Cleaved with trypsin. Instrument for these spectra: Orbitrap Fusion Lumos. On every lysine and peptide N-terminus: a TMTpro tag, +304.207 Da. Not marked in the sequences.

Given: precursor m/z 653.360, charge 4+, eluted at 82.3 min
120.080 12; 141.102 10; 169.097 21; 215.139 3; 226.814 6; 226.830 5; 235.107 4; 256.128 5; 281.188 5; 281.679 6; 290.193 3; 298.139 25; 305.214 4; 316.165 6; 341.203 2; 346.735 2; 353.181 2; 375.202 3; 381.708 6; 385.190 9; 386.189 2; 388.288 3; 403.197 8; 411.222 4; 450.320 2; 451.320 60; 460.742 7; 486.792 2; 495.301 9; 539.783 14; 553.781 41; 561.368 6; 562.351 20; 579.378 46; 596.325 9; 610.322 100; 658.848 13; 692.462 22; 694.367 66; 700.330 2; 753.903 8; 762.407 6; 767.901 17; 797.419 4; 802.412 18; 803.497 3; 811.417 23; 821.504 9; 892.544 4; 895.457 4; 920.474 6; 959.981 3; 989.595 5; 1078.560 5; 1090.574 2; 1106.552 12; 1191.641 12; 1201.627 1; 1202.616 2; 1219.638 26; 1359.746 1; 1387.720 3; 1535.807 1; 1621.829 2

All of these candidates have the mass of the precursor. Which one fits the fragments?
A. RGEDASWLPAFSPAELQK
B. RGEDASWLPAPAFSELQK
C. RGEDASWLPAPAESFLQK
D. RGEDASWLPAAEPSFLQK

Option A. Matches among the b and y ions: 25 for A, 19 for B, 17 for C and 17 for D.

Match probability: 99%
Peak identities: [(120.080, "imm. F"), (141.102, "PA-28 internal"), (169.097, "PA internal"), (235.107, "FS internal"), (256.128, "SPA internal"), (281.679, "y(2)-17^2+"), (290.193, "y(2)^2+"), (298.139, "PAE internal"), (305.214, "intact tag"), (316.165, "PAF internal"), (346.735, "y(3)^2+"), (381.708, "b(4)^2+"), (403.197, "PAFS internal"), (411.222, "PAEL internal"), (451.320, "y(1)"), (460.742, "b(6)^2+"), (486.792, "y(6)-17^2+"), (495.301, "y(6)^2+"), (553.781, "b(7)^2+"), (561.368, "y(2)-18"), (562.351, "y(2)-17"), (579.378, "y(2)"), (610.322, "b(8)^2+"), (658.848, "b(9)^2+"), (692.462, "y(3)"), (694.367, "b(10)^2+"), (762.407, "b(4)"), (767.901, "b(11)^2+"), (802.412, "b(12)-18^2+"), (803.497, "y(4)-18"), (811.417, "b(12)^2+"), (821.504, "y(4)"), (892.544, "y(5)"), (895.457, "b(14)^2+"), (920.474, "b(6)"), (959.981, "b(15)^2+"), (989.595, "y(6)"), (1078.560, "a(7)"), (1106.552, "b(7)"), (1191.641, "a(8)"), (1201.627, "b(8)-18"), (1202.616, "b(8)-17"), (1219.638, "b(8)"), (1387.720, "b(10)"), (1621.829, "b(12)")]